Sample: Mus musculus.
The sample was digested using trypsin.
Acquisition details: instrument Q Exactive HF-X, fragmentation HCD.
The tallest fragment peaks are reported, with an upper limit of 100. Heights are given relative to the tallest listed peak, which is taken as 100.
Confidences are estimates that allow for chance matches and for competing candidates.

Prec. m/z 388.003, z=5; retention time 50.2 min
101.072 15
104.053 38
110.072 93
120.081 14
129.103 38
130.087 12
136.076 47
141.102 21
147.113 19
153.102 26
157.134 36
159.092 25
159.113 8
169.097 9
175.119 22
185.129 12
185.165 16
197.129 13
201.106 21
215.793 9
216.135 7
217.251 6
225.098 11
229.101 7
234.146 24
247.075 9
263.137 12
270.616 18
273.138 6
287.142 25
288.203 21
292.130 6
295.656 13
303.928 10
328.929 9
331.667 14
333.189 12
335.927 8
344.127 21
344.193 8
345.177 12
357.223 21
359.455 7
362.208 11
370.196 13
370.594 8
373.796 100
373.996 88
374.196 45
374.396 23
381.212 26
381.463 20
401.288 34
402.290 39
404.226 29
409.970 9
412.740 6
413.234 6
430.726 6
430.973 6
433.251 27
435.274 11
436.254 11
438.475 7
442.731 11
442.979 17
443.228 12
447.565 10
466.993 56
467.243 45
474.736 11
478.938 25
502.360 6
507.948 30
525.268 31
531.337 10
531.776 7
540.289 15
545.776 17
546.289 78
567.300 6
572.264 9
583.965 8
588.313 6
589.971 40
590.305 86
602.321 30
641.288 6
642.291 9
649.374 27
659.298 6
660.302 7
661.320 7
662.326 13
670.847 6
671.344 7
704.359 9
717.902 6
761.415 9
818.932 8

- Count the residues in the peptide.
  The peptide is 17 residues long.

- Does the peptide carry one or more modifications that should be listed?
  No, none to report.

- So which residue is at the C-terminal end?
  That is lysine (K).

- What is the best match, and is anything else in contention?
  APMDSHGLRPVLHYQSK, high, 99%

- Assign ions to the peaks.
  y1 147.113
y2 234.146
y3 362.208
y4 525.268
y4++ 263.137
y5 662.326
y5++ 331.667
y11++ 649.374
y11+++ 433.251
y12++ 717.902
y12+++ 478.938
y13++ 761.415
y13+++ 507.948
y14++ 818.932
y14+++ 546.289
y15+++ 589.971
y16^5 373.796
b2 169.097
y1-H2O 129.103
y1-NH3 130.087
y2-H2O 216.135
y3-H2O 344.193
y3-NH3 345.177
a2 141.102
internal-PMD 344.127
Imm-Q 101.072
Imm-M 104.053
Imm-H 110.072
Imm-Y 136.076
y16^5 isotope 373.996
y16^5 2nd isotope 374.196
y16^5 3rd isotope 374.396